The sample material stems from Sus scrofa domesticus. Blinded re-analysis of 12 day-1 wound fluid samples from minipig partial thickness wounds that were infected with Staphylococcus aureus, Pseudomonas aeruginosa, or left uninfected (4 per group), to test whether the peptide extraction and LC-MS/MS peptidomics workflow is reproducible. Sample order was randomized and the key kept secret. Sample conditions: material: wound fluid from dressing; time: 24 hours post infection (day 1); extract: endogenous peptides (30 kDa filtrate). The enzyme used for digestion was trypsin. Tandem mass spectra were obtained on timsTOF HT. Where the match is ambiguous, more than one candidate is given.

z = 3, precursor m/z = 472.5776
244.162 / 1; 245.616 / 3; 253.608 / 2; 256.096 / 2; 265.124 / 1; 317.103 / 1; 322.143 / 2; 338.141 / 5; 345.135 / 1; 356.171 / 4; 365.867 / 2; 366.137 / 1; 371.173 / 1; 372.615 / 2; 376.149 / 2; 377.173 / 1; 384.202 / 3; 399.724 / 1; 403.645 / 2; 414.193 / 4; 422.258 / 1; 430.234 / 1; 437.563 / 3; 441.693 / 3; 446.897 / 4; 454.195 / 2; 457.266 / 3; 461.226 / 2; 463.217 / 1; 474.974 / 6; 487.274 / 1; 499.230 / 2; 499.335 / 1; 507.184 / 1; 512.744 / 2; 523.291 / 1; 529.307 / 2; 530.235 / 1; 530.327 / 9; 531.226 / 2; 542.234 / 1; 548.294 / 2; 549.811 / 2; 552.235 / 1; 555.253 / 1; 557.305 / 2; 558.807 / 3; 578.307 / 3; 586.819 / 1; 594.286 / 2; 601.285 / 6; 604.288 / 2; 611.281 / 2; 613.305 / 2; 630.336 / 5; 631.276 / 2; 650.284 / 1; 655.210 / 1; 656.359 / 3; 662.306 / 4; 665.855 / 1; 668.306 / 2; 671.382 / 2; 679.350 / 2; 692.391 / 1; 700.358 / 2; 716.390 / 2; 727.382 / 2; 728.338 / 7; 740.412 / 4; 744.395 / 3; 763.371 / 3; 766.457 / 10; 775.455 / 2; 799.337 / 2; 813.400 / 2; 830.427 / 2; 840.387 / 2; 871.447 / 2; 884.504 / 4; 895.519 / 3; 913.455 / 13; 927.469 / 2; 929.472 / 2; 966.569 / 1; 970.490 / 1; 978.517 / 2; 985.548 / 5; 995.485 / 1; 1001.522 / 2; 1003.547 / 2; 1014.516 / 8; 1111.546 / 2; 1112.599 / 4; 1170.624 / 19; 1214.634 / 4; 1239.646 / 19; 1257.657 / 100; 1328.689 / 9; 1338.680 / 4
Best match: SASGEAFHVGKTPK (95%)
Mods: none
Chemical formula: C62H98N18O20
Mass error: -6.7 ppm
Matched intensity: 47%
Cleavages seen: 8 of 13
Precursor neutral mass: 1414.711 Da
Stretches of unproven order: E5-A6, H8-V9, G10-T12, P13-K14
Assignments:
ion	m/z
y12	1257.657
y11	1170.624
y12-18	1239.646
y7	766.457
y5	530.327
y13	1328.689
int(AFH)	356.171
y8^2	457.266
y8-18	895.519
int(FHV)	384.202
y10^2	557.305
y10-18^2	548.294
b7	650.284
b10-18^2	463.217
y2	244.162